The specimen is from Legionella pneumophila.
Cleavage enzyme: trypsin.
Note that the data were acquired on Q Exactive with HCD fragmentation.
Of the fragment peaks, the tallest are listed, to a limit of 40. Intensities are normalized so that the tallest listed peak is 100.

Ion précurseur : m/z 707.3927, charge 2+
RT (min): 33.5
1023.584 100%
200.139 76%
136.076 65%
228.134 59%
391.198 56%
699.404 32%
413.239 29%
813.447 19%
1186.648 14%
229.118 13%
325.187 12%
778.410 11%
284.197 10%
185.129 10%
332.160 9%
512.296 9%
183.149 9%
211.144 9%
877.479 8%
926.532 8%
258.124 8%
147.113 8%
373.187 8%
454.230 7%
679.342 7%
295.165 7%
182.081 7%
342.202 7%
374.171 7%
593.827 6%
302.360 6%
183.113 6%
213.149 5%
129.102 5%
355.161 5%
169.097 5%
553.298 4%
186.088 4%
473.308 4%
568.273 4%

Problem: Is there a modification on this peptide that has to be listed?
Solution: No modifications to list.

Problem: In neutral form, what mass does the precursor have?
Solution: 1412.771 Da, the result of (m/z minus 1.00728) times 2.

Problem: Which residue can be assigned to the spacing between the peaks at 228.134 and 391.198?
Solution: Observed difference: 163.064. Matching residue: tyrosine (Y). Residue mass: 163.063.

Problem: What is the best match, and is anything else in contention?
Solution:
- NLYPLNPEQVVK 99%

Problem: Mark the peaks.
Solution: y1 147.113; y4 473.308; y6 699.404; y7 813.447; y8 926.532; y9 1023.584; y9++ 512.296; y10 1186.648; y10++ 593.827; b2 228.134; b3 391.198; y1-H2O 129.102; b3-H2O 373.187; b3-NH3 374.171; a2 200.139; int. PL-CO 183.149; int. PL 211.144; int. PLN 325.187; int. PEQ 355.161; int. LNPE 454.230; int. PEQVV 553.298; int. PLNPEQ 679.342; imm Y 136.076

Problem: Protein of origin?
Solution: IcmK protein (NCTC12000_00584, A0A378K1C6), residues 118 to 129 (not unique: other genes encoding it, 80).

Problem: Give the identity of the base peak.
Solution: The peak at m/z 1023.584 belongs to y9, i.e. the last 9 residues (PLNPEQVVK), charge 1+.

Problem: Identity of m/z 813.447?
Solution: m/z 813.447 = y7; the last 7 residues (NPEQVVK), charge 1+.

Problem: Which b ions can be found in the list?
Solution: b2 and b3.